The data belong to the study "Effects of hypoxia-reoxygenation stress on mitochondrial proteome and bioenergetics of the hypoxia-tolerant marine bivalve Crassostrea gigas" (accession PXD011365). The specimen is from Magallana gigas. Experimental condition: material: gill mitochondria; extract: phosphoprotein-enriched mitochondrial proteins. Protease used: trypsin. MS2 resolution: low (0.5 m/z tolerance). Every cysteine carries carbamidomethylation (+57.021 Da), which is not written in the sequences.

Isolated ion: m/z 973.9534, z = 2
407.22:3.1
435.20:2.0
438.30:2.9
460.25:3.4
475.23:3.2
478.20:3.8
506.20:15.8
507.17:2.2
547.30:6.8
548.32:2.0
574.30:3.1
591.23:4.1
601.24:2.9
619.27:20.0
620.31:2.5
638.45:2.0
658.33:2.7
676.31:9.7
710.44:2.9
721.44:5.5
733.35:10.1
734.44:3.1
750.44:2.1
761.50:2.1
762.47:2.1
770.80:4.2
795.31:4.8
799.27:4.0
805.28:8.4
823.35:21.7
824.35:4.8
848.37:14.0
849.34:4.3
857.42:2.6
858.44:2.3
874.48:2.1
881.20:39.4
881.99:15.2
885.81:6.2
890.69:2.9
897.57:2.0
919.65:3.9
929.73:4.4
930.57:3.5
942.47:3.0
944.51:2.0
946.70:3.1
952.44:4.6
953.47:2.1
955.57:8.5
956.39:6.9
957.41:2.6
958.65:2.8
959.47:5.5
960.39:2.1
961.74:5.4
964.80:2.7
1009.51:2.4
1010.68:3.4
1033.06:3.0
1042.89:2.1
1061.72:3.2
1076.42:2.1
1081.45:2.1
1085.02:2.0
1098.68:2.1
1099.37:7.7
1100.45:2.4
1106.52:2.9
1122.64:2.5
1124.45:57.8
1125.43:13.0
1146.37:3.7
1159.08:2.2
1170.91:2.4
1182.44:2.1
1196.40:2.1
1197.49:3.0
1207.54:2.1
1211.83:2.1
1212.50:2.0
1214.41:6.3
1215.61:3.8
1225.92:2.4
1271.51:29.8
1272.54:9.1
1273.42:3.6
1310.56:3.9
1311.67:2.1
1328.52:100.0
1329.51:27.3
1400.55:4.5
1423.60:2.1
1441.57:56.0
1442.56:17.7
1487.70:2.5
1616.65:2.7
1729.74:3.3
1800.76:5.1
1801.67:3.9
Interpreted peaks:
y4+	460.25
y5+	547.30
y7+	733.35
y8+	848.37
y10+	1124.45
y12+	1328.52
y13+	1441.57
y14++	770.80
y16++	881.20
b4+	407.22
b5+	506.20
b6+	619.27
b8+	823.35
b10+	1099.37
b11+	1214.41
b13+	1400.55
b14+	1487.70
b15+	1616.65
b16+	1729.74
b17+	1800.76
y9-H2O+	959.47
y10-H2O+	1106.52
y12-H2O+	1310.56
y13-H2O+	1423.60
b6-H2O+	601.24
b8-H2O+	805.28
b9-H2O+	952.44
b10-H2O+	1081.45
b11-H2O+	1196.40
a5+	478.20
a6+	591.23
a8+	795.31
a9+	942.47
y6+ or b7+	676.31
y11+ or b12+	1271.51
b5+ iso1	507.17
y5+ iso1	548.32
b6+ iso1	620.31
y7+ iso1	734.44
b8+ iso1	824.35
y8+ iso1	849.34
b9-H2O+ iso1	953.47
b10+ iso1	1100.45
y10+ iso1	1125.43
b11+ iso1	1215.61
y12-H2O+ iso1	1311.67
y12+ iso1	1329.51
y13+ iso1	1442.56
b17+ iso1	1801.67
Peptide: ADYGVIGFFEDGESELAK [near certain, 99%]
Mods: none | Calculated monoisotopic mass: 1945.8945 Da | Cleavages seen: 12 of 17 | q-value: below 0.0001 | Protein: Protein disulfide-isomerase (CGI_10011652, K1Q7T5) | Protein's organism: Magallana gigas | Precursor neutral mass: 1945.892 Da | Order taken from the database: A1-D2, Y3-G4, G7-F8, F9-E10, G12-E13